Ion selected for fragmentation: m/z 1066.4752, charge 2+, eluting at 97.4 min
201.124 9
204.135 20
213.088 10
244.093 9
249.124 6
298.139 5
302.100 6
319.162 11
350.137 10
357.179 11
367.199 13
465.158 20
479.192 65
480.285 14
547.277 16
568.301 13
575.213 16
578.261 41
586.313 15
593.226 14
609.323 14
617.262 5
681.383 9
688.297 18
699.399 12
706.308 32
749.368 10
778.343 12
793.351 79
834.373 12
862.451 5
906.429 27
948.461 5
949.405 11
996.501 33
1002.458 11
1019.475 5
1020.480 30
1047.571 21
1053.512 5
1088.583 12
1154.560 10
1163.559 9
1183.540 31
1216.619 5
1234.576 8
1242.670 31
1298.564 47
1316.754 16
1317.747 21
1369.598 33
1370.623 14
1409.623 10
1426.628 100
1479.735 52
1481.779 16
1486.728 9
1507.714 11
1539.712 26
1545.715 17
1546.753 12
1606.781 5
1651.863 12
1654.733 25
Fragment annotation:
204.135	y2
319.162	y3
479.192	y4
578.261	y5
793.351	y7
906.429	y8
1020.480	y9
1183.540	y10
1298.564	y11
1369.598	y12
1539.712	y14
1654.733	y15
593.226	b6
706.308	b7
834.373	b9
949.405	b10
1426.628	b14
1002.458	y9-H2O
1409.623	y13-NH3
575.213	b6-H2O
688.297	b7-H2O
201.124	internal LS
244.093	internal GAD
302.100	internal GED
350.137	internal YGE
357.179	internal DLGA
Assignment: GAYGEDLGADYNLSQVC[Carbamidomethyl]DGK
Confidence: confident, 99%
PTMs: carbamidomethylation on C17
Formula: C89H134N24O35S
Monoisotopic mass: 2130.9164 Da
Error: +9.1 ppm
Share of listed intensity explained: 58%
Source protein: Fatty acid synthase (FASN, P49327)
Residues: 2452-2471
Measured neutral mass: 2130.936 Da

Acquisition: Derived from Homo sapiens. Experimental condition: run type: fraction series; material: cell lysate tryptic digest; method: 2D SCX-RP UHPLC-MS/MS, long gradients; fraction: SCX 10 mM salt step. Acquired with HCD fragmentation.